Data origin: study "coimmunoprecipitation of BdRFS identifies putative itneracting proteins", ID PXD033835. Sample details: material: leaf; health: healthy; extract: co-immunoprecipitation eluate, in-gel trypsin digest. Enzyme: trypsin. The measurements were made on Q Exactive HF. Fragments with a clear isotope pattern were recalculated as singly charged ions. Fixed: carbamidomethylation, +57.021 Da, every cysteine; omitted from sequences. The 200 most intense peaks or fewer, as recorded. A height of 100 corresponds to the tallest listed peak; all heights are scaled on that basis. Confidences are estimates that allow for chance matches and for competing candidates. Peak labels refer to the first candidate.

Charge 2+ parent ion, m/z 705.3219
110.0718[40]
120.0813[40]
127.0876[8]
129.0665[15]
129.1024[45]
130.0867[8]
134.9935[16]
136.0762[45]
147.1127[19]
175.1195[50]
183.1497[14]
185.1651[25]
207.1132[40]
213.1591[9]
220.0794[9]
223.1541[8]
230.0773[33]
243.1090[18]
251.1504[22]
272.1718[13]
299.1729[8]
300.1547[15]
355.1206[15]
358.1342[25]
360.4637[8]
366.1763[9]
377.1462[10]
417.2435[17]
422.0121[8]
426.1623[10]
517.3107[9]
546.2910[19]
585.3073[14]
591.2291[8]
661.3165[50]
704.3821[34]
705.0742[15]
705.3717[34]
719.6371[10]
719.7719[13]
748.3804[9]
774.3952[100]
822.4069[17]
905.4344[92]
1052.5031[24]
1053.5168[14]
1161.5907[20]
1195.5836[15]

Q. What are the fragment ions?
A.
m/z 175.1195: y1 +R
m/z 417.2435: y3 +IE
m/z 546.2910: y4 +E
m/z 661.3165: y5 +D
m/z 774.3952: y6 +L
m/z 905.4344: y7 +M
m/z 1052.5031: y8 +F
m/z 129.0665: b2 +GA
m/z 243.1090: b3 +N
m/z 358.1342: b4 +D
m/z 230.0773: internal-ND
m/z 377.1462: internal-NDF
m/z 120.0813: F immonium

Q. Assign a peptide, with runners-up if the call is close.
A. GANDFMLDEIER (prob. 0.99)

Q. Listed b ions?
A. b2, b3 and b4.